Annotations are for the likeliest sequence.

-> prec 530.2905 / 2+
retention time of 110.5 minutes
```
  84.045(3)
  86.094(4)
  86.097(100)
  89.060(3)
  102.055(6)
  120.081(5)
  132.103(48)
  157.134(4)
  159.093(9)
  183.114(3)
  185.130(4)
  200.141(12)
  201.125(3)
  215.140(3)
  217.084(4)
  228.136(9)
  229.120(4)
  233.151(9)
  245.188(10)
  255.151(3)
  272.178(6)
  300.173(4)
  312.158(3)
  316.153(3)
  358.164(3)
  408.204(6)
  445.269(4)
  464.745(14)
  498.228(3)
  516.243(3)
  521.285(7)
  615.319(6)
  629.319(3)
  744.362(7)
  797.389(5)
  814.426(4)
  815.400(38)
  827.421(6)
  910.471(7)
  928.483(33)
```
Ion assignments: [(132.103, "y1"), (245.188, "y2"), (445.269, "y4"), (300.173, "b2"), (516.243, "b4"), (615.319, "b5"), (744.362, "b6"), (815.400, "b7"), (928.483, "b8"), (797.389, "b7-H2O"), (910.471, "b8-H2O"), (272.178, "a2"), (521.285, "precursor-H2O 2+"), (157.134, "internal AL-CO"), (183.114, "internal LS-H2O"), (185.130, "internal AL"), (201.125, "internal LS"), (217.084, "internal SE"), (229.120, "internal EV"), (316.153, "internal SEV"), (358.164, "internal EVE"), (84.045, "Imm-E-H2O"), (86.097, "Imm-L/I"), (102.055, "Imm-E"), (159.093, "Imm-W")]
Likeliest peptide: WLSEVEALL
P(correct): 99%
Runners-up: none close
Modified residues: none
Chemical formula: C50H78N10O15
Precursor mass error: +1.5 ppm
Explained intensity: 79%
Cleavages seen: 6 of 8
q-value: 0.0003
From protein: Spectrin alpha chain, non-erythrocytic 1 (SPTAN1, Q13813)
Precursor neutral mass: 1058.566 Da
Order not shown by the fragments: W1-L2, S3-E4

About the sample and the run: The sample was obtained from Homo sapiens. Experimental condition: run type: fraction series; strain: SK-N-MC expressing HLA-A*02:01; material: cells; health: Ewing sarcoma; treatment: interferon gamma; dose: 100 IU/mL; time: 24 h; extract: HLA class I peptides (bb7.2 immunoprecipitation); fraction: 4. Undigested sample; no protease applied. Spectra were acquired by HCD fragmentation; the instrument was Orbitrap Fusion.